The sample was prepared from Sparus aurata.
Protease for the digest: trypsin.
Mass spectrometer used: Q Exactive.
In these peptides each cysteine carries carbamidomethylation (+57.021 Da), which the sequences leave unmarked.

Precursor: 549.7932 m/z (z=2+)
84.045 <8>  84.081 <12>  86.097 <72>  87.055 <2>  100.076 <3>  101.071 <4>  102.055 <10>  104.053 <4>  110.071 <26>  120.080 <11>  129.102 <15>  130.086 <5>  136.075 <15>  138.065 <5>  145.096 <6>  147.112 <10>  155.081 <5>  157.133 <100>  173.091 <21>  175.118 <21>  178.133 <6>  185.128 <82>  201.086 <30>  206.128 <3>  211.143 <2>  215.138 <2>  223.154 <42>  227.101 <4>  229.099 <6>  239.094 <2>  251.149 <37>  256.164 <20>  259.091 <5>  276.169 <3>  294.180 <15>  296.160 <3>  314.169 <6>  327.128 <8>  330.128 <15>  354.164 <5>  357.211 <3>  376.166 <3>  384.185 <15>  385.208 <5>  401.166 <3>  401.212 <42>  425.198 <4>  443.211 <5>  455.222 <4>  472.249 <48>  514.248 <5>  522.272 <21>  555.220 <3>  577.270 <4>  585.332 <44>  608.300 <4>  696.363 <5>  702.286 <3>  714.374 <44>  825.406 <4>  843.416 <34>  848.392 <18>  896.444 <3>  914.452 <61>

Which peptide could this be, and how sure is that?
1) ALAEELAPER: confident

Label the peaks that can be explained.
- 84.045: immonium E-H2O
- 86.097: immonium L/I
- 102.055: immonium E
- 157.133: a2
- 173.091: internal AE-CO
- 175.118: y1
- 185.128: b2
- 201.086: internal AE
- 227.101: internal PE
- 256.164: b3
- 259.091: internal EE
- 296.160: internal LAE-H2O
- 314.169: internal LAE
- 330.128: internal AEE
- 357.211: a4
- 384.185: y3-NH3
- 385.208: b4
- 401.212: y3
- 443.211: internal LAEE
- 455.222: y4-NH3
- 472.249: y4
- 514.248: b5
- 585.332: y5
- 696.363: y6-H2O
- 714.374: y6
- 825.406: y7-H2O
- 843.416: y7
- 896.444: y8-H2O
- 914.452: y8

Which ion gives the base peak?
Peak at m/z 157.133, assigned a2: the first 2 residues (AL), charge 1+, minus CO.

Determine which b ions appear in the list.
b2, b3, b4 and b5.

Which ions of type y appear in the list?
y1, y3, y4, y5, y6, y7 and y8.

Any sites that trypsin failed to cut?
Missed cleavages: none.